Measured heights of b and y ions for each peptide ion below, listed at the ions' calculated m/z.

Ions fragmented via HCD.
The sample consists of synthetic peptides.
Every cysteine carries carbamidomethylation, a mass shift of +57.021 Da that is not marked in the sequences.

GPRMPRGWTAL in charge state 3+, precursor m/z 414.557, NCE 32
132.1019	999	y1
203.1390	94	y2
311.1826	66	b3
348.1921	75	b6^2
376.7029	61	b7^2
469.7425	106	b8^2
520.2664	894	b9^2
555.7849	453	b10^2

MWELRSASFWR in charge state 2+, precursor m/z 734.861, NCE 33
175.1190	690	y1
318.1271	362	b2
361.1983	77	y2
447.1697	243	b3
455.2381	30	y7^2
508.2667	43	y3
511.7802	999	y8^2
560.2537	38	b4
576.3015	62	y9^2
595.2987	73	y4
647.8055	39	b10^2
666.3358	108	y5
669.3411	60	y10^2
716.3549	113	b5
753.3679	463	y6
803.3868	31	b6
874.4240	60	b7
961.4560	126	b8
1108.5244	361	b9
1294.6038	227	b10

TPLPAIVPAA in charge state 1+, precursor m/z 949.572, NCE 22
258.1448	18	y3
312.1918	7	b3
357.2133	21	y4
480.2816	38	b5
593.3657	195	b6
638.3872	117	y7
692.4341	999	b7
751.4713	20	y8
789.4869	17	b8
860.5240	46	b9

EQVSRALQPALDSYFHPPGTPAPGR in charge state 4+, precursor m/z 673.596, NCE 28
175.1190	172	y1
258.1085	122	b2
329.1932	97	y3
357.1768	35	b3
425.2325	414	y9^2
456.7485	51	b8^2
493.7620	137	y10^2
497.2831	155	y5
505.2749	68	b9^2
540.7935	38	b10^2
567.2961	53	y11^2
593.9653	342	y17^3
647.3269	44	b17^3
648.8278	191	y12^2
671.3471	46	b6
674.3462	243	y19^3
692.3439	302	y13^2
698.3650	83	b13^2
732.3675	67	b20^3
749.8573	444	y14^2
752.4050	204	y8
779.0696	118	y22^3
784.4312	201	b7
806.3994	542	y15^2
812.0924	303	y23^3
841.9179	197	y16^2
849.4577	999	y9
853.4308	84	b15^2
890.4443	752	y17^2
912.4897	306	b8
986.5167	120	y10